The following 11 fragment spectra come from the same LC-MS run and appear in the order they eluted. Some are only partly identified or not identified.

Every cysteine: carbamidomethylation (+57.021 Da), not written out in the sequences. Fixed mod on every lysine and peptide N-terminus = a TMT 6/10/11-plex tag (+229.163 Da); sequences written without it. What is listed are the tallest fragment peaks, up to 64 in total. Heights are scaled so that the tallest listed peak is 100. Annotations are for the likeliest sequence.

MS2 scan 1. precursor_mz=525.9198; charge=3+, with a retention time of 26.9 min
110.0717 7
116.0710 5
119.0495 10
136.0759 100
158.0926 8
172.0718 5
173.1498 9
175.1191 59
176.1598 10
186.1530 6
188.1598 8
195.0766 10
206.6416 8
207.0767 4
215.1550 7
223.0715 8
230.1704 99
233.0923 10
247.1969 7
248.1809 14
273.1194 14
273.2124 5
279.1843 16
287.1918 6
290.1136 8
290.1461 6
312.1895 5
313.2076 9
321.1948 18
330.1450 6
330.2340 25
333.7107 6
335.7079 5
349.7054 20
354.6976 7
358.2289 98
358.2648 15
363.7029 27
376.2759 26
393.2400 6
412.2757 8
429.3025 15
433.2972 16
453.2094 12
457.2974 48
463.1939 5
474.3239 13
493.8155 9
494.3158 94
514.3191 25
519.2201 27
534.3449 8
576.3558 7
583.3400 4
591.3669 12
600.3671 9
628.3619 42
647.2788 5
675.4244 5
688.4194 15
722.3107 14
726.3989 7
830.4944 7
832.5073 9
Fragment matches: nothing assigned
Possible sequences: unassigned
Neutral mass: 1574.738 Da

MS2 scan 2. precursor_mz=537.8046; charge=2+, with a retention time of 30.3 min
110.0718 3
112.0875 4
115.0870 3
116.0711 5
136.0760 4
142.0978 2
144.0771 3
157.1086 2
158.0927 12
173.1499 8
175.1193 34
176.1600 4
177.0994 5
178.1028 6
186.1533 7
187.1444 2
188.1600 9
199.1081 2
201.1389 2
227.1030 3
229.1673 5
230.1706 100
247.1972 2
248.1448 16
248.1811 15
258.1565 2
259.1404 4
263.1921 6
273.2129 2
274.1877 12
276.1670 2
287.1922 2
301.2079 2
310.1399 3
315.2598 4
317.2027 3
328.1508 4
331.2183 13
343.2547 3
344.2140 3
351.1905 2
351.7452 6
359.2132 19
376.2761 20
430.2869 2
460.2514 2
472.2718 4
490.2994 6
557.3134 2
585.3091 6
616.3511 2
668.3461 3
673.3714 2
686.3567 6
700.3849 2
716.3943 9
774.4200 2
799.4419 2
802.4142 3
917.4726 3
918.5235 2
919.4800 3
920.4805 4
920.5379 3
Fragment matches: nothing assigned
Possible sequences: no reliable match
Neutral mass: 1073.595 Da

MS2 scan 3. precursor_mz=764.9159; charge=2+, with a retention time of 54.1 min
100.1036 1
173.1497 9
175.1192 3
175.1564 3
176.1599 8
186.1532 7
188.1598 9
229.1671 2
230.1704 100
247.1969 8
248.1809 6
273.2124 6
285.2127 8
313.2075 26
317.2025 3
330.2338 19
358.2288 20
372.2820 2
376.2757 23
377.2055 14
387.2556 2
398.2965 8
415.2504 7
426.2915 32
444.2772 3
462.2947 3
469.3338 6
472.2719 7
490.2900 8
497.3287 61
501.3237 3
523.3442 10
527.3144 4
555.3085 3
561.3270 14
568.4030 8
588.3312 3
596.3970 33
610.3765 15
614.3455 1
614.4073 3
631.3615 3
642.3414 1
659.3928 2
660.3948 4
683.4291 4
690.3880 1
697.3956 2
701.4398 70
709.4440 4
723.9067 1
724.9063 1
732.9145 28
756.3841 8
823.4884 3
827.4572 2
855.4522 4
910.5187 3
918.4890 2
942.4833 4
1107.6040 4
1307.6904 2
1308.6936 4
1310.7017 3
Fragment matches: 230.1704 tag ion, 330.2338 a1, 358.2288 b1, 376.2757 y1, 387.2556 a2, 415.2504 b2, 444.2772 a3, 472.2719 b3, 523.3442 y2, 555.3085 b4-CH4SO, 610.3765 y3, 642.3414 b5-CH4SO, 709.4440 y4, 732.9145 precursor-CH4SO^2, 756.3841 b6-CH4SO, 823.4884 y5, 855.4522 b7-CH4SO, 910.5187 y6, 942.4833 b8-CH4SO, 1107.6040 y9-CH4SO
Possible sequences:
1. QGGM[Oxidation]SNVSFK (98%)
Mods: oxidation on M4 | Theoretical neutral mass: 1527.8121 Da | Neutral mass: 1527.817 Da

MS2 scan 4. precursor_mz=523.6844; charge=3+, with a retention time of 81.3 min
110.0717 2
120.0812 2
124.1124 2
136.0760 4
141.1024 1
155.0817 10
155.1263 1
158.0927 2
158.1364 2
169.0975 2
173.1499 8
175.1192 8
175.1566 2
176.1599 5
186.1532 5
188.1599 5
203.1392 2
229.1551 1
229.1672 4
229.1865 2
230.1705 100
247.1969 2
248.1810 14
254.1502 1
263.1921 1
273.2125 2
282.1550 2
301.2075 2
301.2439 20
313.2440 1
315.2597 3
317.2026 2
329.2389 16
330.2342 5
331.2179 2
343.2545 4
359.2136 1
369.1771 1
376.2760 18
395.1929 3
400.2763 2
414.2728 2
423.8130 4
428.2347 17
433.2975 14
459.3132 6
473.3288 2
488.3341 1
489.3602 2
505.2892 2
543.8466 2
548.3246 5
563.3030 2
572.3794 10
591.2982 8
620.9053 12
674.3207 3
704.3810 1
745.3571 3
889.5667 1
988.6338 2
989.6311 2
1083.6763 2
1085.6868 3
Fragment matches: 230.1705 tag ion, 301.2439 a1, 329.2389 b1, 376.2760 y1, 395.1929 int PPAE, 414.2728 y7^3, 423.8130 y3^2, 488.3341 y4^2, 572.3794 y6^2, 620.9053 y7^2
Possible sequences:
1. VPPAELKK (80%)
Neutral mass: 1568.031 Da

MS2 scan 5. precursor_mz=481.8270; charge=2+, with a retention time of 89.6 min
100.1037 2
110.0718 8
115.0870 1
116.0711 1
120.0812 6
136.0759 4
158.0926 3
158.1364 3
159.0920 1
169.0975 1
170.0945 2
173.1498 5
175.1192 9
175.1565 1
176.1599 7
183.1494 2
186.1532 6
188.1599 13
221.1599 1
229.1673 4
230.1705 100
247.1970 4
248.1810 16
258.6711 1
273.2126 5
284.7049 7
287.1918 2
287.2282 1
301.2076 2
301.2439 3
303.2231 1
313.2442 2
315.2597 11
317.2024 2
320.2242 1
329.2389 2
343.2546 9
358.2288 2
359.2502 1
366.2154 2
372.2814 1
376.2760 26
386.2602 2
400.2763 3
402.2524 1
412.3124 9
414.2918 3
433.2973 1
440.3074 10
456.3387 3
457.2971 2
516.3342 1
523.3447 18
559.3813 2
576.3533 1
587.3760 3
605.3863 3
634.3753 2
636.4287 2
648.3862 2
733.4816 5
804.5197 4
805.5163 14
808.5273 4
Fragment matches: nothing assigned
Possible sequences: not identified
Neutral mass: 961.639 Da

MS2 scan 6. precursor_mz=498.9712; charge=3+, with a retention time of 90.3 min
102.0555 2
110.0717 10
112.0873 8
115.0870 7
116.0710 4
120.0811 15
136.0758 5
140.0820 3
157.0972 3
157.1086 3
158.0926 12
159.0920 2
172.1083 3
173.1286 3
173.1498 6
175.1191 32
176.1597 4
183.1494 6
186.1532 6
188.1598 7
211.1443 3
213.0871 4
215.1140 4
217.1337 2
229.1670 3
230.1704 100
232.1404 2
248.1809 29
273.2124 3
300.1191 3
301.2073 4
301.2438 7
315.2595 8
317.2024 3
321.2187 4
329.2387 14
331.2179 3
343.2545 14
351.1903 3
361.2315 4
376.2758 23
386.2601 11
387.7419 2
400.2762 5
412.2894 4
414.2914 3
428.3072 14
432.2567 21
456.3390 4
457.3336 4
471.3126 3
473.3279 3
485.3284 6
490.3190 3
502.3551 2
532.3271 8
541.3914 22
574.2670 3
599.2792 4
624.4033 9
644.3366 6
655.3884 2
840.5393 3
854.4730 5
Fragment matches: nothing assigned
Possible sequences: unidentified
Neutral mass: 1493.892 Da

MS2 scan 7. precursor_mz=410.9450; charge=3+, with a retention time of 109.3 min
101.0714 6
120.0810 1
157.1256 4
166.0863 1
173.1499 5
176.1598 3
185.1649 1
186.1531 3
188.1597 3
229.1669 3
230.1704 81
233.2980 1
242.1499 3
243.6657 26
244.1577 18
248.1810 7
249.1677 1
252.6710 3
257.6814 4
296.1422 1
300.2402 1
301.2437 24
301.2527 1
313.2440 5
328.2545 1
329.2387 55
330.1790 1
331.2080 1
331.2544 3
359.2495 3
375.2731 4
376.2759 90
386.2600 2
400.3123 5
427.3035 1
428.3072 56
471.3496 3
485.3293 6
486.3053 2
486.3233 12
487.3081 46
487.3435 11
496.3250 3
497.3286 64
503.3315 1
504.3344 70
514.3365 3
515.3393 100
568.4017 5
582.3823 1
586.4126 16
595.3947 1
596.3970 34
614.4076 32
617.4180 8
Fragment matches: 101.0714 Imm-Q, 230.1704 tag ion, 242.1499 int IQ, 244.1577 y2-NH3^2, 252.6710 y2^2, 301.2437 a1, 329.2387 b1, 359.2495 y1-NH3, 376.2759 y1, 400.3123 a2, 428.3072 b2, 486.3233 y2-H2O, 487.3081 y2-NH3, 487.3435 a3, 497.3286 b3-H2O, 504.3344 y2, 515.3393 b3, 586.4126 a4, 596.3970 b4-H2O, 614.4076 b4, 617.4180 y3
Possible sequences:
1. VVSVIQK (90%)
Mods: only the fixed ones | Theoretical neutral mass: 1229.8113 Da | Neutral mass: 1229.813 Da

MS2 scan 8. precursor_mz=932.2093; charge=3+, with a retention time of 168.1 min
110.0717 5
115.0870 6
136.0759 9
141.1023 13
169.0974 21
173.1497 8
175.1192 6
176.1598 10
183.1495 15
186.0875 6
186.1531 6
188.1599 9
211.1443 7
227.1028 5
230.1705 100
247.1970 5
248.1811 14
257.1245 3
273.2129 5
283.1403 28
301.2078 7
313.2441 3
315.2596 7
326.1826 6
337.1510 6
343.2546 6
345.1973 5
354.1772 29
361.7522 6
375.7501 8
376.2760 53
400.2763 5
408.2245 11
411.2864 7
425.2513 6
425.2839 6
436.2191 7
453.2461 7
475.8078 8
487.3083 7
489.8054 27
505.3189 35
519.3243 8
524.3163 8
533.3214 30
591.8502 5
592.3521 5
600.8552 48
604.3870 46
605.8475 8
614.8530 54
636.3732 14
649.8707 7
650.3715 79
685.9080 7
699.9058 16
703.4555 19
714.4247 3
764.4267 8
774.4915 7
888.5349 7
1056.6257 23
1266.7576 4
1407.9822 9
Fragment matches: nothing assigned
Possible sequences: no confident match
Neutral mass: 2793.606 Da

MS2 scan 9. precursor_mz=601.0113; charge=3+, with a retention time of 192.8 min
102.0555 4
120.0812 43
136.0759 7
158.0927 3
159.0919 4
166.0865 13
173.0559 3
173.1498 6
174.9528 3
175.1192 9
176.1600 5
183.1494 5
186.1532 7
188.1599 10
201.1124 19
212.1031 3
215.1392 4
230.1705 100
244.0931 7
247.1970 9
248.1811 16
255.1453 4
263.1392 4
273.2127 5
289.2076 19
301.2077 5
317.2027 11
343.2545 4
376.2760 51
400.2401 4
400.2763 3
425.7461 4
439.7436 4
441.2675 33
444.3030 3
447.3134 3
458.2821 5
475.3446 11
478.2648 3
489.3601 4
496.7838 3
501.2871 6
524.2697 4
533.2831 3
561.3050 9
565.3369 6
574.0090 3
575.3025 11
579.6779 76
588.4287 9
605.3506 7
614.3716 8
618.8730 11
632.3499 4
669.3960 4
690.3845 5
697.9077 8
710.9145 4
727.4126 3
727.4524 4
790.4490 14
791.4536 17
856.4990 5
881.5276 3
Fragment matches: nothing assigned
Possible sequences: unidentified
Neutral mass: 1800.012 Da

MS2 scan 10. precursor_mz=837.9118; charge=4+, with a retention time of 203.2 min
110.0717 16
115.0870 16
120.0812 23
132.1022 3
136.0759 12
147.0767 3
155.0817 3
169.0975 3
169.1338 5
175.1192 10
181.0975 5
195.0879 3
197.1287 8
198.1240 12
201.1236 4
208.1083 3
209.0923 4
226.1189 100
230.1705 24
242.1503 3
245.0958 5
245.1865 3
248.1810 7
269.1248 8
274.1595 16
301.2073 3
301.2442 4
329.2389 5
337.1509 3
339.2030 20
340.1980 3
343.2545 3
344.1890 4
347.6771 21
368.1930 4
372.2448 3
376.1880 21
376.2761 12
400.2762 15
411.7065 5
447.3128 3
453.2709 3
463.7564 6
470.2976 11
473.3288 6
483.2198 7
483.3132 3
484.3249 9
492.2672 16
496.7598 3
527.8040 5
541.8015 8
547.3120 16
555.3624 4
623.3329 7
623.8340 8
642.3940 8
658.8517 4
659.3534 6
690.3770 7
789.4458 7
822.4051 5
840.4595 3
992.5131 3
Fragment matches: nothing assigned
Possible sequences: no confident match
Neutral mass: 3347.618 Da

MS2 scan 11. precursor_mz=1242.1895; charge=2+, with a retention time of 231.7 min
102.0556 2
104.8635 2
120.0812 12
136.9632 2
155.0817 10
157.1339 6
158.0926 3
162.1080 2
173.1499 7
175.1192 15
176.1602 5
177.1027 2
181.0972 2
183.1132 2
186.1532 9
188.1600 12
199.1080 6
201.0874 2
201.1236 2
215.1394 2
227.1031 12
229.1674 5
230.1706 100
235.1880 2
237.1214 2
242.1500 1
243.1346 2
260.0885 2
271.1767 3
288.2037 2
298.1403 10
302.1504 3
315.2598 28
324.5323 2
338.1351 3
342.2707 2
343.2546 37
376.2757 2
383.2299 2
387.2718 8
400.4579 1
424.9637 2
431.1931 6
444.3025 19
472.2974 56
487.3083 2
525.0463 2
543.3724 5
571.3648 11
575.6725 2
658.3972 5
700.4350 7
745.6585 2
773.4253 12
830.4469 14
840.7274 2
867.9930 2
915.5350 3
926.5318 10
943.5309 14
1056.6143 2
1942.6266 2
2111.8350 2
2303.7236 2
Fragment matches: 102.0556 Imm-E, 120.0812 Imm-F, 155.0817 int PG, 158.0926 y1-NH3, 175.1192 y1, 199.1080 int EP-CO, 201.0874 int EA, 215.1394 int LE-CO, 227.1031 int EP, 230.1706 tag ion, 243.1346 int LE, 260.0885 int SDG, 271.1767 y2-NH3, 288.2037 y2, 298.1403 int PEA, 302.1504 int PGF, 315.2598 a1, 343.2546 b1, 387.2718 y3, 431.1931 int PGFE, 444.3025 a2, 472.2974 b2, 543.3724 a3, 571.3648 b3, 658.3972 b4, 700.4350 y6, 773.4253 b5, 830.4469 b6, 915.5350 a7, 926.5318 y8, 943.5309 b7, 1056.6143 b8
Possible sequences:
1. IEVSDGIIAPGFEPEALEVLR (99%)
Mods: only the fixed ones | Theoretical neutral mass: 2482.3522 Da | Neutral mass: 2482.364 Da

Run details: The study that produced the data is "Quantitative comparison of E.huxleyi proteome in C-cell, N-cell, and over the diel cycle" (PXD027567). Derived from Emiliania huxleyi. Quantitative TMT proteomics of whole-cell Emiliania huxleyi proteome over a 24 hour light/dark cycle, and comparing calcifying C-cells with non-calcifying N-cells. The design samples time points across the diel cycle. The protein sample was treated with trypsin for digestion. Precursors were fragmented using HCD; instrument: Q Exactive HF.